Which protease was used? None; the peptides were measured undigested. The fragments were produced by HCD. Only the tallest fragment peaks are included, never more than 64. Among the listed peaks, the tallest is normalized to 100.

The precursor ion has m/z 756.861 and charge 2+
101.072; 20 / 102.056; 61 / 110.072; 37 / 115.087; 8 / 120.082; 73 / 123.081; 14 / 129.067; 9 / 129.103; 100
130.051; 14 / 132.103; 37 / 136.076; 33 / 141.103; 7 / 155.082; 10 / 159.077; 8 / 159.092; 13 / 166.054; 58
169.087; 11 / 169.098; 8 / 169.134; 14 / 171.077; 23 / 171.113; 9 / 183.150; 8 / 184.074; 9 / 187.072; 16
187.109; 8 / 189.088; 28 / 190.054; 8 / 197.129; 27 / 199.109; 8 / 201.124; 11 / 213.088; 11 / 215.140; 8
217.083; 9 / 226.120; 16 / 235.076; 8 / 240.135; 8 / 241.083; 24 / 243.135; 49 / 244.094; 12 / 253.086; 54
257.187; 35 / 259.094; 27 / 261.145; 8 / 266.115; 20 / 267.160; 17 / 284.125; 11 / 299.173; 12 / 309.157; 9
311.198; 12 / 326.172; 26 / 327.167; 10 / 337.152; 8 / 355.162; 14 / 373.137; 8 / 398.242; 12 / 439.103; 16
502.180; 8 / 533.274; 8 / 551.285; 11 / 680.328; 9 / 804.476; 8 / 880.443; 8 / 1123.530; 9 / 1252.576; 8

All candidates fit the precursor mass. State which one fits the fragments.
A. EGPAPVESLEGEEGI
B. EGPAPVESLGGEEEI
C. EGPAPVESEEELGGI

Option B.

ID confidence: 99%
Interpreted peaks: 132.103 (y1+) | 261.145 (y2+) | 187.072 (b2+) | 284.125 (b3+) | 355.162 (b4+) | 551.285 (b6+) | 680.328 (b7+) | 880.443 (b9+) | 1123.530 (b12+) | 1252.576 (b13+) | 243.135 (y2-H2O+) | 266.115 (b3-H2O+) | 337.152 (b4-H2O+) | 533.274 (b6-H2O+) | 102.056 (a1+) | 159.077 (a2+) | 327.167 (a4+) | 226.120 (int. GPA) | 244.094 (int. GGE) | 326.172 (int. PVE) | 373.137 (int. GGEE)